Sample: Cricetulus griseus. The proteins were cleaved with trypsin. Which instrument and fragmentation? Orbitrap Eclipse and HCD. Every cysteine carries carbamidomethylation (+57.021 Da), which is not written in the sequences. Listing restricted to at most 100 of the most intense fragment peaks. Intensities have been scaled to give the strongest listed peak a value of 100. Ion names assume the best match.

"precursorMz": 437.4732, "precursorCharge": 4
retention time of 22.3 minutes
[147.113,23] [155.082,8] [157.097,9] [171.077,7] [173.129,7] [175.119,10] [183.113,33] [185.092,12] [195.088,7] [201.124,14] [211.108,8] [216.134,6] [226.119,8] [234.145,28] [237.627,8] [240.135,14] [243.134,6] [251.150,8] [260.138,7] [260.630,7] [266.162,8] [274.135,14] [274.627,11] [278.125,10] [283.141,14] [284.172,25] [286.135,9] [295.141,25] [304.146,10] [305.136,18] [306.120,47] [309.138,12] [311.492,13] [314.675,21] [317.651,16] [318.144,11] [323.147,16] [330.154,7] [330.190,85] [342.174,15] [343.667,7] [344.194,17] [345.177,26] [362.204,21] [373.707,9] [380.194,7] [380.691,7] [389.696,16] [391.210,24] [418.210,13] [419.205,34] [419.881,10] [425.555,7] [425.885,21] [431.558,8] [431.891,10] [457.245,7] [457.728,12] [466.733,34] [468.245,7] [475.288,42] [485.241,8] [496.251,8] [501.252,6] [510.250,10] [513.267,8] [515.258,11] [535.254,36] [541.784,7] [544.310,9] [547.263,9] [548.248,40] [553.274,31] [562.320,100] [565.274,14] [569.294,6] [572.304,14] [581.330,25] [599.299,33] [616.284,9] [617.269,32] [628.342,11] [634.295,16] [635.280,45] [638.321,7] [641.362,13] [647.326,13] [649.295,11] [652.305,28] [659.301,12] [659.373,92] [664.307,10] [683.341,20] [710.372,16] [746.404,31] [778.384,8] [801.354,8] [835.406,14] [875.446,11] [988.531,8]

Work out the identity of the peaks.
147.113 y1 +K, 284.172 y2 +H, 496.251 y4 +PD, 553.274 y5 +G, 778.384 y7 +PQ, 389.696 y7^2, 835.406 y8 +G, 418.210 y8^2, 466.733 y9^2 +P, 311.492 y9^3, 510.250 y10^2 +S, 266.162 y2-H2O, 664.307 y6-NH3, 380.691 y7-H2O^2, 457.728 y9-H2O^2, 211.108 b2-H2O, 468.245 b4-H2O, 581.330 b5-H2O, 710.372 b6-H2O, 201.124 a2, 283.141 internal GPQ, 380.194 internal PGPQ

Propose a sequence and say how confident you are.
EVEKLESPGPQGPDHK [99%]

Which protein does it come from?
NudC domain-containing protein 3 (Nudcd3, G3HMA9), residues 128 to 143.

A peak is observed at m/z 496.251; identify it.
The ion y4 accounts for m/z 496.251: the last 4 residues (PDHK), charge 1+.

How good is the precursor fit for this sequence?
The deviation from the calculated m/z of 437.4719 is +3.0 ppm.

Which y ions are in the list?
y1, y2, y4, y5, y7, y8, y9 and y10.